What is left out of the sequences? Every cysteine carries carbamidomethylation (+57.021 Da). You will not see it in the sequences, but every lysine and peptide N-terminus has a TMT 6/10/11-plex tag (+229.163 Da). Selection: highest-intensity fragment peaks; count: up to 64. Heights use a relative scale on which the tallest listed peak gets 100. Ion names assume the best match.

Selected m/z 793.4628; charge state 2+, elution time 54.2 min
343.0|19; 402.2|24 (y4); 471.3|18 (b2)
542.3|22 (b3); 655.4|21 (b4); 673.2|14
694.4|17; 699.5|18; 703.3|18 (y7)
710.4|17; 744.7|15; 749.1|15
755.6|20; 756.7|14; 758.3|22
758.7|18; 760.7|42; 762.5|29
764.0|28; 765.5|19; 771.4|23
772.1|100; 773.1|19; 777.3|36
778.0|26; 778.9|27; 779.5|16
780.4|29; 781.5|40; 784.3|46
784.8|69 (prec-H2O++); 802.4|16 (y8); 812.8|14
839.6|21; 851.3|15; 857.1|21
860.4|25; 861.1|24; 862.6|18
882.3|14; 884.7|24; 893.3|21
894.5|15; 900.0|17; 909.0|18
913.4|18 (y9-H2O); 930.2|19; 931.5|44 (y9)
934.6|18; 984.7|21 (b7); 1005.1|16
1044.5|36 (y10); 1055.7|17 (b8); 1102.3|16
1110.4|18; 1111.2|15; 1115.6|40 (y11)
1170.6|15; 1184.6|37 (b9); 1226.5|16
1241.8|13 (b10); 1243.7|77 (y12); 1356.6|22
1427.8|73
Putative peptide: IQAIEVTAEGIGR
ID confidence: firm
Elemental formula: C66[13C]4H121N18[15N]O22
Calculated mass: 1584.9038 Da
Explained intensity: 30%
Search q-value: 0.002
Organism: Escherichia coli
Precursor neutral mass: 1584.911 Da
Residues the ladder does not order: I11-R13

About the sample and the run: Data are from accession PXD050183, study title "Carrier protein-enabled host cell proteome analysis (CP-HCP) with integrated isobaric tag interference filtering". The material is from Escherichia coli. Experimental condition: strain: DH5-alpha; material: cell lysate digest; medium: LB broth. The digest was prepared with trypsin. Tandem mass spectra were obtained on Orbitrap Fusion by means of CID fragmentation. Fragment tolerance: 0.5 m/z.